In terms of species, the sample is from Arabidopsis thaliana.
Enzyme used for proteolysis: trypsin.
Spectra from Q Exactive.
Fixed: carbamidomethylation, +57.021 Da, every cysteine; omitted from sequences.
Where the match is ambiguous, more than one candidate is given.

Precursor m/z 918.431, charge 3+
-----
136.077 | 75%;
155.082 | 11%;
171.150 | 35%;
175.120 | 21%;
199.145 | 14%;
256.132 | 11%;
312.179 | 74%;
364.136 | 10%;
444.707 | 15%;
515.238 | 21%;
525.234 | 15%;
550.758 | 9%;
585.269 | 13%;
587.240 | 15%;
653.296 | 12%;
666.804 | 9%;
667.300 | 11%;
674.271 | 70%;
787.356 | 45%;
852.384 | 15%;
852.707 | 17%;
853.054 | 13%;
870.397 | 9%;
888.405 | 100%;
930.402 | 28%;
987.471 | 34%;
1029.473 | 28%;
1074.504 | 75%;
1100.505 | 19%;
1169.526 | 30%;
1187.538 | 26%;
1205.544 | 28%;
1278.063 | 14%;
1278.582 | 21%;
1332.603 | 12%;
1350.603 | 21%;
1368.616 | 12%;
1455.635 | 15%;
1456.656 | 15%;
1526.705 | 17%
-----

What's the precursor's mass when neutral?
2752.271 Da, calculated as (m/z − 1.00728) × 3.

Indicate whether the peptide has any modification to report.
Negative.

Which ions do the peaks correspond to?
175.120 -> y(1) +R, 312.179 -> y(2) +H, 587.240 -> y(4) +CD, 674.271 -> y(5) +S, 787.356 -> y(6) +L, 888.405 -> y(7) +T, 444.707 -> y(7)^2, 987.471 -> y(8) +V, 1074.504 -> y(9) +S, 1205.544 -> y(10) +M, 1368.616 -> y(11) +Y, 1455.635 -> y(12) +S, 870.397 -> y(15)^2 +NVA, 1278.063 -> y(23)^2, 852.384 -> y(23)^3, 199.145 -> b(2) +VV, 1187.538 -> y(10)-H2O, 1350.603 -> y(11)-H2O, 171.150 -> a(2), 155.082 -> int PG, 256.132 -> int PGT, 525.234 -> int PGTGPD, 136.077 -> Imm-Y

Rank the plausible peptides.
VVPGTGPDQYNVASYMSVTLSCDHR (prob. 0.99)